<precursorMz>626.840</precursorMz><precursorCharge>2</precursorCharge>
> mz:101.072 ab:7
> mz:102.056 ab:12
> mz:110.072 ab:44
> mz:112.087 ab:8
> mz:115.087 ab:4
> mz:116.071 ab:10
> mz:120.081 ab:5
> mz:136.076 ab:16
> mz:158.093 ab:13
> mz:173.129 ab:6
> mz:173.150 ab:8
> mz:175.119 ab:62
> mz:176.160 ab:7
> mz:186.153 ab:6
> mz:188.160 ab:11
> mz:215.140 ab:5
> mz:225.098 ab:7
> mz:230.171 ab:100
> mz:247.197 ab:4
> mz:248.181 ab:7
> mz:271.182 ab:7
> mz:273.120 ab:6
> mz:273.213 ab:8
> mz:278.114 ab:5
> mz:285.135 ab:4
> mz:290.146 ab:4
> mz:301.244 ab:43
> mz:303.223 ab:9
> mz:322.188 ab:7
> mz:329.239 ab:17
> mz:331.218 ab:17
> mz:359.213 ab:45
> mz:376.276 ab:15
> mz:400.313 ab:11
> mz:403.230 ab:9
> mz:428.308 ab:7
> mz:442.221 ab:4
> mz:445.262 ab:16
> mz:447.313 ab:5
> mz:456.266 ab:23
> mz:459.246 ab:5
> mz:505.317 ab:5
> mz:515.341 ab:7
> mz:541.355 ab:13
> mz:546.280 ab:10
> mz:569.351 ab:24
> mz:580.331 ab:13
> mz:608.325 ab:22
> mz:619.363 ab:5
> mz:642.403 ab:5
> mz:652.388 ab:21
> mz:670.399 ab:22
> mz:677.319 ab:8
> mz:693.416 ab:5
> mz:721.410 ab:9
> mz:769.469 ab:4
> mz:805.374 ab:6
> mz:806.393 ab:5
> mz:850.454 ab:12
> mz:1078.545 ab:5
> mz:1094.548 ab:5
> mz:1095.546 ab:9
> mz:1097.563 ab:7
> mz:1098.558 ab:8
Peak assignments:
175.119 → y1
290.146 → y2
403.230 → y3
331.218 → b1
445.262 → b2
608.325 → b3
721.410 → b4
850.454 → b5
158.093 → y1-17
273.120 → y2-17
303.223 → a1
580.331 → a3
693.416 → a4
102.056 → E immonium
112.087 → R-17 immonium
136.076 → Y immonium
230.171 → intact tag
First choice: [TMT6plex]-TNYLELDR (prob. 99%)
Formula: C52[13C]4H90N13[15N]O18 | Calculated monoisotopic mass: 1251.6662 Da | Matched intensity: 40% | Bonds covered: 7 of 7 | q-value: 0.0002 | Protein: Syntaxin-binding protein 3 (Stxbp3, Q60770) | Protein positions: 519-526 | Taxon: Mus musculus | Measured neutral mass: 1251.665 Da | Order not shown by the fragments: none

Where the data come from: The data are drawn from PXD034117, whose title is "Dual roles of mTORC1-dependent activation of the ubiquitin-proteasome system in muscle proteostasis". The analysed material came from Mus musculus. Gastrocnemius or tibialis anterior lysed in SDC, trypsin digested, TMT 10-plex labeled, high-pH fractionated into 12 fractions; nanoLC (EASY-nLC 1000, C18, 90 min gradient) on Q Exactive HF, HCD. Experimental condition: material: skeletal muscle. For digestion, trypsin was used. Mass spectrometer used: Q Exactive HF.